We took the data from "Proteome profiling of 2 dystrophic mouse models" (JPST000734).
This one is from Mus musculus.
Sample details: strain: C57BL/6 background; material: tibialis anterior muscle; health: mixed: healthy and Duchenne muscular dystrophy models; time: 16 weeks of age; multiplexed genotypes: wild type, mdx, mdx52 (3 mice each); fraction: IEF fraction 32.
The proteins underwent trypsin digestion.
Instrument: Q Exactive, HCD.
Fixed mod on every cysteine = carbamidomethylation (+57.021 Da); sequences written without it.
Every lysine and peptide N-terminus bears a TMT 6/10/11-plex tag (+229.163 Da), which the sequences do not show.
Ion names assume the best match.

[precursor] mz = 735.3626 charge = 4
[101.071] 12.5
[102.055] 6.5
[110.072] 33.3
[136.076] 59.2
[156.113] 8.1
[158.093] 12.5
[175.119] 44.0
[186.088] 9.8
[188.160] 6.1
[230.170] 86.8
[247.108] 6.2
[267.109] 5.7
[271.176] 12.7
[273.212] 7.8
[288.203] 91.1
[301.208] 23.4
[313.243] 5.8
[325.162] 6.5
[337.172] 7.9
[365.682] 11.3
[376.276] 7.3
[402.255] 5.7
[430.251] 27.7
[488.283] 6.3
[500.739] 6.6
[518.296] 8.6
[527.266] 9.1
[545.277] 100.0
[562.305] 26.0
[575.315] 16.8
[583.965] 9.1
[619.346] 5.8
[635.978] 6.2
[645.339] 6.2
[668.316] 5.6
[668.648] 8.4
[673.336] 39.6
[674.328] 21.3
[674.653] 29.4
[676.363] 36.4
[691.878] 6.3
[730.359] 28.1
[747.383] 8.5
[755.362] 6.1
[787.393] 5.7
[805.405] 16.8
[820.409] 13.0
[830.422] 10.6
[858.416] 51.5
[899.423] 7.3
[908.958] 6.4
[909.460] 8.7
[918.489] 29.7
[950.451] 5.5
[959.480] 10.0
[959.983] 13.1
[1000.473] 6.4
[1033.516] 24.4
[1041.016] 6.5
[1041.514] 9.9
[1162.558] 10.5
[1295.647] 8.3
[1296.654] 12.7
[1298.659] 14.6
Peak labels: 175.119 [y1], 288.203 [y2], 488.283 [y4], 575.315 [y5], 676.363 [y6], 805.405 [y7], 918.489 [y8], 1033.516 [y9], 1162.558 [y10], 908.958 [y13²⁺], 959.480 [y14²⁺], 1041.016 [y15²⁺], 301.208 [b1], 430.251 [b2], 545.277 [b3], 673.336 [b4], 730.359 [b5], 858.416 [b6], 820.409 [b10²⁺], 635.978 [b12³⁺], 158.093 [y1-NH3], 271.176 [y2-NH3], 787.393 [y7-H2O], 527.266 [b3-H2O], 273.212 [a1], 402.255 [a2], 645.339 [a4], 830.422 [a6], 186.088 [int(QG)], 267.109 [int(HE)], 518.296 [int(CK)], 619.346 [int(TCK)], 101.071 [Q immonium], 102.055 [E immonium], 110.072 [H immonium], 136.076 [Y immonium], 230.170 [tag ion], 909.460 [y13²⁺ M+1], 959.983 [y14²⁺ M+1], 1041.514 [y15²⁺ M+1]
ID: AEDQGQYTCKHEDLETSAELR
How sure: high
Modified residues: only the fixed ones; Elemental formula: C117[13C]8H198N32[15N]2O45S; Theoretical neutral mass: 2937.4180 Da; Error: +1.1 ppm; Share of listed intensity explained: 79%; Cleavages seen: 18 of 20; Stretches of unproven order: C9-K10, A18-E19